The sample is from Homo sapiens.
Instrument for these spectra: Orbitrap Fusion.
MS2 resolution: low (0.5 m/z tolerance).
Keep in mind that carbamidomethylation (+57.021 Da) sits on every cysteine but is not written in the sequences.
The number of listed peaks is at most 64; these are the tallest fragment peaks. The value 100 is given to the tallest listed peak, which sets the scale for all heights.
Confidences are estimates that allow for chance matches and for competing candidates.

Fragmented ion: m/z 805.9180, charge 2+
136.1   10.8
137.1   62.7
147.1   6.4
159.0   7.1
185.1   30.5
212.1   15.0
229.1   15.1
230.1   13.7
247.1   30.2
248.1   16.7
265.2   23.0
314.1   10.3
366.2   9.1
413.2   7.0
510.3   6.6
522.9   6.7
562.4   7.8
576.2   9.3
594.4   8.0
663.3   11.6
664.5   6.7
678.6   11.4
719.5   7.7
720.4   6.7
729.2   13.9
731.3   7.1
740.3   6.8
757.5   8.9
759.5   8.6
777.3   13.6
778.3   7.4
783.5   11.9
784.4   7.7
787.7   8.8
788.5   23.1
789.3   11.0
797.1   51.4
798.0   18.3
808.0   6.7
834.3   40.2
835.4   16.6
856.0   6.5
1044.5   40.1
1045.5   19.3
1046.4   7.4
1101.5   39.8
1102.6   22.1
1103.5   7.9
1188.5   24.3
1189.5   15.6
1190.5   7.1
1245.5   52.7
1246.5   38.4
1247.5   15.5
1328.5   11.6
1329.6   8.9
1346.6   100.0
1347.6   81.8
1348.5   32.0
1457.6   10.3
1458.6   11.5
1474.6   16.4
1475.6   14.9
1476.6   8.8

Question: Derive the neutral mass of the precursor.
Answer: From (m/z − 1.00728) × 2 we get 1609.821 Da.

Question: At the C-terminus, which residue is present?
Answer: R, that is, arginine.

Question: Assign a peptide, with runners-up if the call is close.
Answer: K(+8.01)QTGSGPLGNSYVER(+10.01), 0.99

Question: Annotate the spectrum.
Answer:
185.1	y1
314.1	y2
413.2	y3
576.2	y4
663.3	y5
834.3	y7
1044.5	y9
522.9	y9++
1101.5	y10
1188.5	y11
1245.5	y12
1346.6	y13
1474.6	y14
265.2	b2
366.2	b3
510.3	b5
1328.5	y13-H2O
1457.6	y14-NH3
247.1	b2-H2O
777.3	y6 or b8
797.1	prec-H2O++
136.1	immonium Y
664.5	y5 13C
835.4	y7 13C
1045.5	y9 13C
1102.6	y10 13C
1189.5	y11 13C
1246.5	y12 13C
1347.6	y13 13C
1458.6	y14-NH3 13C
1475.6	y14 13C

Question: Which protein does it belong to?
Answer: Death domain-associated protein 6 (DAXX, Q9UER7), residues 637 to 651.

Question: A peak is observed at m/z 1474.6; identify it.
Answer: Ion y14 is the peak at m/z 1474.6: the last 14 residues (QTGSGPLGNSYVER), charge 1+.

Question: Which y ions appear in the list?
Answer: y1, y2, y3, y4, y5, y7, y9, y10, y11, y12, y13 and y14.

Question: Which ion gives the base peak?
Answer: Ion y13 is the peak at m/z 1346.6: the last 13 residues (TGSGPLGNSYVER), charge 1+.